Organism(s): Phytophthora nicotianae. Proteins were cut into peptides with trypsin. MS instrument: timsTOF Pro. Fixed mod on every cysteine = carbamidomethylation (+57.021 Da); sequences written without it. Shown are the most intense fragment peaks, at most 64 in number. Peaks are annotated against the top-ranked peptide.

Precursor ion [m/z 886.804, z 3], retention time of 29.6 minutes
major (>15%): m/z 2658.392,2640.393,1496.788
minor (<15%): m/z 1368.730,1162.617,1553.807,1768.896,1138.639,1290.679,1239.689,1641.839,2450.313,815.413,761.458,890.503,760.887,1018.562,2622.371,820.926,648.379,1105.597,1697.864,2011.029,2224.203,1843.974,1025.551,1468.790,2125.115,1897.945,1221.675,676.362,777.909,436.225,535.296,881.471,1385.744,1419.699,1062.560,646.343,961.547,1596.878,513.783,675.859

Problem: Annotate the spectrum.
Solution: 2658.392: prec, 1496.788: b14, 1368.730: b13, 1162.617: y12, 1553.807: b15, 1768.896: b18, 1138.639: b11, 1290.679: y13, 1239.689: b12, 2450.313: y24, 815.413: b8, 761.458: y7, 890.503: y8, 760.887: y15²⁺, 1018.562: y10, 820.926: b16²⁺, 648.379: y6, 1105.597: y11, 1697.864: b17, 2011.029: b20, 1843.974: y18, 1025.551: b10, 1468.790: a14, 1897.945: b19, 1221.675: b12-H2O, 676.362: b13-H2O²⁺ iso1, 436.225: y4, 535.296: y5, 1419.699: y14, 1062.560: b21²⁺, 961.547: y9, 675.859: b13-H2O²⁺

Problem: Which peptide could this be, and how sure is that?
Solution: HAPIHTSAPLLTEQGSGAEILVTGMK
Match probability: 0.99
Alternatives: none close

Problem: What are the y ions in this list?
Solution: y4, y5, y6, y7, y8, y9, y10, y11, y12, y13, y14, y15, y18 and y24.

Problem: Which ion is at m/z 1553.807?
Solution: mz=1553.807; ion=b15; description=the first 15 residues (HAPIHTSAPLLTEQG), charge 1+